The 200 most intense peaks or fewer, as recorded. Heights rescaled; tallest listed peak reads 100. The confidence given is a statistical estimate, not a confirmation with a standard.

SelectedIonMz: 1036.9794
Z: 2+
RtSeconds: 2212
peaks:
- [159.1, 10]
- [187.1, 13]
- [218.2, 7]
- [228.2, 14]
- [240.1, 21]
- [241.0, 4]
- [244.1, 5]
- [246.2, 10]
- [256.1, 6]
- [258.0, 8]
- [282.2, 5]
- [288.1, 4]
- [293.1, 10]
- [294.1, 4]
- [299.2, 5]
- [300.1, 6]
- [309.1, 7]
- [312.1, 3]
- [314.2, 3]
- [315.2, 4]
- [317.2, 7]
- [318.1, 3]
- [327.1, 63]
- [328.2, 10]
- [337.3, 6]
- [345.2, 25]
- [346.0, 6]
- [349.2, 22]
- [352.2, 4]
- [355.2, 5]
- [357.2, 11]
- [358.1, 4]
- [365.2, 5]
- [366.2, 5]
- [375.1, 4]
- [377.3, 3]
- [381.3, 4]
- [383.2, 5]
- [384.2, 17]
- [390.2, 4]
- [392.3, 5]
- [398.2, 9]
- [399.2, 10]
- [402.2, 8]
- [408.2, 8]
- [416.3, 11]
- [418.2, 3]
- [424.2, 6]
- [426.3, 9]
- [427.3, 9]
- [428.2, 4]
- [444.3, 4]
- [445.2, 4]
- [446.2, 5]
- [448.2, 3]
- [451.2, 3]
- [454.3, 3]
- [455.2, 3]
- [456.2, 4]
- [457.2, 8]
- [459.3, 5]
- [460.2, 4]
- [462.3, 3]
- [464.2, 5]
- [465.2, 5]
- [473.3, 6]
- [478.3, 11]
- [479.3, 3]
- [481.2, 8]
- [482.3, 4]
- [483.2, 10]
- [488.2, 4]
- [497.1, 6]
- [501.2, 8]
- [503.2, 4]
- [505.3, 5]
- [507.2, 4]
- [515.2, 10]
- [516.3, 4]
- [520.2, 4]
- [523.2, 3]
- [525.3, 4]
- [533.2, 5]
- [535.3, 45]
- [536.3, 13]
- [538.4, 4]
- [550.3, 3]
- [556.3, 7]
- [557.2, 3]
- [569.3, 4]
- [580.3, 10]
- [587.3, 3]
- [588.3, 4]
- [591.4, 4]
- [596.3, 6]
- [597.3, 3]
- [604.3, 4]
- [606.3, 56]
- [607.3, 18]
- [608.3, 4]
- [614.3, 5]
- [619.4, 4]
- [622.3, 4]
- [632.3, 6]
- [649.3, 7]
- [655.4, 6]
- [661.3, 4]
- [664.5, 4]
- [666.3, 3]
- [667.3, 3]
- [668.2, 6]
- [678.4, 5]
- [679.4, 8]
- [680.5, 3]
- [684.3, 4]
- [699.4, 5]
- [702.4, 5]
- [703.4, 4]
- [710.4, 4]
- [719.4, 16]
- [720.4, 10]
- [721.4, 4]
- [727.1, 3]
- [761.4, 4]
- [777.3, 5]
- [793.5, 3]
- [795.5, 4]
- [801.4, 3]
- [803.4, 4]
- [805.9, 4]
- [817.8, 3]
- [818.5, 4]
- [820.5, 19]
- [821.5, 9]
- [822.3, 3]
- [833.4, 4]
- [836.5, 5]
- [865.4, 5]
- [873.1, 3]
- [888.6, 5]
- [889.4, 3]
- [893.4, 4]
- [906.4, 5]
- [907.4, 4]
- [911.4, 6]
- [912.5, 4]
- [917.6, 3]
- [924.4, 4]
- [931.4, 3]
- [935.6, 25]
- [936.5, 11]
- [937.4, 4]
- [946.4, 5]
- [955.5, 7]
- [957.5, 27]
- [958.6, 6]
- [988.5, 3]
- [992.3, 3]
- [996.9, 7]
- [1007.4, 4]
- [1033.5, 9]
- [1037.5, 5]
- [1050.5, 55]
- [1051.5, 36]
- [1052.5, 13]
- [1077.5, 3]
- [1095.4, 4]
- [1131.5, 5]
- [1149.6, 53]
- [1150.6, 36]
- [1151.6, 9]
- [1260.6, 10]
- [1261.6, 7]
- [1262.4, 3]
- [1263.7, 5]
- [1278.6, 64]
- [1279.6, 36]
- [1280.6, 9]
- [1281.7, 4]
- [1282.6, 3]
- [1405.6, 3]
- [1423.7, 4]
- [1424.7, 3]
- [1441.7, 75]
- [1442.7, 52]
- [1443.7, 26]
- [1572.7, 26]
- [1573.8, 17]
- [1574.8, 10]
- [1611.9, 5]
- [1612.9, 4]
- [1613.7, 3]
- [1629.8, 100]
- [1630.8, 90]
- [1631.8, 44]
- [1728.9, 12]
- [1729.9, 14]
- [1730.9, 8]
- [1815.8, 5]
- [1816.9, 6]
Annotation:
a2 159.1
b2 187.1
y2 218.2
b3-H2O 240.1
a4 317.2
b4-H2O 327.1
b4 345.2
y3 349.2
a5 416.3
b5-H2O 426.3
b5 444.3
a6 473.3
y4 478.3
y4 M+1 479.3
b6-H2O 483.2
b6 501.2
y5 535.3
y5 M+1 536.3
y6-H2O 588.3
y6 606.3
y6 M+1 607.3
b7-H2O 614.3
b7 632.3
y7-NH3 702.4
y7 719.4
y7 M+1 720.4
b8-H2O 777.3
y8 820.5
y8 M+1 821.5
b9-H2O 906.4
b9 924.4
y9 935.6
y9 M+1 936.5
y10-NH3 1033.5
y10 1050.5
y10 M+1 1051.5
y11-H2O 1131.5
y11 1149.6
y11 M+1 1150.6
y12-H2O 1260.6
y12 1278.6
y12 M+1 1279.6
y13-H2O 1423.7
y13 1441.7
y13 M+1 1442.7
y14 1572.7
y14 M+1 1573.8
y15 1629.8
y15 M+1 1630.8
y16 1728.9
y16 M+1 1729.9
y17 1815.8
y17 M+1 1816.9
Likeliest peptide: VSASVGMYEVDDTIAGEMAK (prob. 99%)
PTMs: none | Monoisotopic mass: 2071.9442 Da | Precursor error: +0.0 ppm | Cleavages seen: 17 of 19 | Neutral mass: 2071.944 Da | Residues whose order the peaks leave open: V1-S2, A19-K20

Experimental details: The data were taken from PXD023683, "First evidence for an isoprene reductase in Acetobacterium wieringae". Experimental condition: organism: enrichment culture (Acetobacterium wieringae and Comamonas sp.); material: cells; medium: H2/bicarbonate minimal medium; treatment: no isoprene; time: 10 days. The peptides come from proteins digested with trypsin. Fragmentation was carried out by HCD, with Orbitrap Fusion Lumos as the instrument. Low-resolution MS/MS; allow 0.5 m/z on fragment masses.